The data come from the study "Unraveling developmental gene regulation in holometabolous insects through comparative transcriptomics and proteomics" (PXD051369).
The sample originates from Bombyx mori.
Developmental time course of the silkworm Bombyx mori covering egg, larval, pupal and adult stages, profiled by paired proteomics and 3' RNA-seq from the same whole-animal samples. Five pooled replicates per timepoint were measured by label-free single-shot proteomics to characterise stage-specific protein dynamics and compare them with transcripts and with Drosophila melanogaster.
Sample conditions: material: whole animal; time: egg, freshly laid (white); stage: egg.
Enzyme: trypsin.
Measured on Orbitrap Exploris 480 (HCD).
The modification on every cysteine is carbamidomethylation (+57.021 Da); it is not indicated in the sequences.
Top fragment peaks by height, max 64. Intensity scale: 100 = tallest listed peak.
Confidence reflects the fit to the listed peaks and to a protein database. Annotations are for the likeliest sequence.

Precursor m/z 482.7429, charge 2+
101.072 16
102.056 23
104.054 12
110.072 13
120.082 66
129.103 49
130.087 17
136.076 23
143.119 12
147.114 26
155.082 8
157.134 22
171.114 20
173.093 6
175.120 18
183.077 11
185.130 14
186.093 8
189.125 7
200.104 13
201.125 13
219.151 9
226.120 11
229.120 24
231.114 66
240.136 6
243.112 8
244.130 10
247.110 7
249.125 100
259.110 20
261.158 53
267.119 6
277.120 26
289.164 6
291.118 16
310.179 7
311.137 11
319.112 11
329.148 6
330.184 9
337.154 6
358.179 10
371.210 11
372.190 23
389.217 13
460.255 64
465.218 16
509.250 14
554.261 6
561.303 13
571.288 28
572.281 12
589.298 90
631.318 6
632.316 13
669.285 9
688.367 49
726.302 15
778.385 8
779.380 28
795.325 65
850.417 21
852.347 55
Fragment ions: y1 = 147.114, y2 = 261.158, y3 = 389.217, y4 = 460.255, y5 = 589.298, y6 = 688.367, b2 = 277.120, y1-H2O = 129.103, y1-NH3 = 130.087, y2-NH3 = 244.130, y3-NH3 = 372.190, y5-H2O = 571.288, b2-H2O = 259.110, b3-H2O = 358.179, a1 = 102.056, a2 = 249.125, int AQ = 200.104, int VE-CO = 201.125, int VE = 229.120, int QN = 243.112, int EAQ-H2O = 311.137, int EAQ = 329.148, imm. Q = 101.072, imm. F = 120.082
Top hit: EFVEAQNK
Match confidence: 0.99
PTMs: none
Elemental formula: C42H65N11O15
Calculated monoisotopic mass: 963.4662 Da
Error: +5.3 ppm
Matched intensity: 55%
Backbone bonds with an ion: 6 of 7
Precursor neutral mass: 963.471 Da